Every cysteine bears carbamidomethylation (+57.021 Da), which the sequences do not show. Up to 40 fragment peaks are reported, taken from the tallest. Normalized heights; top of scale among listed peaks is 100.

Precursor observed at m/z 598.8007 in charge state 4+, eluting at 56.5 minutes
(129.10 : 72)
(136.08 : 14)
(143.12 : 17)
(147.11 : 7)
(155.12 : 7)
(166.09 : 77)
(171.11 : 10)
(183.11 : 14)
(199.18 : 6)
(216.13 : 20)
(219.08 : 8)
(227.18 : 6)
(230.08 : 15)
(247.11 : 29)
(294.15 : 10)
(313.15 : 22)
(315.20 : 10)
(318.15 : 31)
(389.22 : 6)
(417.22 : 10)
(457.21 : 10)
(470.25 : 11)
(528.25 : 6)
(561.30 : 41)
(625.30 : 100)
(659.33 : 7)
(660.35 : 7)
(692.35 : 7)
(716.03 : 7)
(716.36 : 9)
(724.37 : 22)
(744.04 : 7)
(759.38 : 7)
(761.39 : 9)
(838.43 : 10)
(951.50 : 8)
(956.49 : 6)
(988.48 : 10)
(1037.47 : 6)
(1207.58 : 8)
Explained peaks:
m/z 147.11: y1+
m/z 294.15: y2+
m/z 457.21: y3+
m/z 528.25: y4+
m/z 625.30: y5+
m/z 313.15: y5++
m/z 724.37: y6+
m/z 470.25: y8++
m/z 692.35: y12++
m/z 988.48: y17++
m/z 659.33: y17+++
m/z 716.03: y19+++
m/z 247.11: b2+
m/z 318.15: b3+
m/z 417.22: b4+
m/z 129.10: y1-H2O+
m/z 561.30: y5-CH4SO+
m/z 956.49: y17-CH4SO++
m/z 183.11: b2-CH4SO+
m/z 389.22: a4+
m/z 143.12: internal AV-CO
m/z 171.11: internal AV
m/z 216.13: internal SK
m/z 219.08: internal M[+15.9949]A
m/z 315.20: internal SVK
m/z 136.08: Imm-Y
Matches: {"VM[+15.9949]AVYDSVKDITDSKVPAYM[+15.9949]K": "99%"}
PTMs: oxidation on M2 and oxidation on M20; Bonds covered: 11 of 20; Neutral mass: 2391.174 Da; Stretches of unproven order: V1-M2, Y5-K9, D10-D13, S14-K15

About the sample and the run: Protein cleavage by trypsin. The technique used to fragment the peptides was HCD.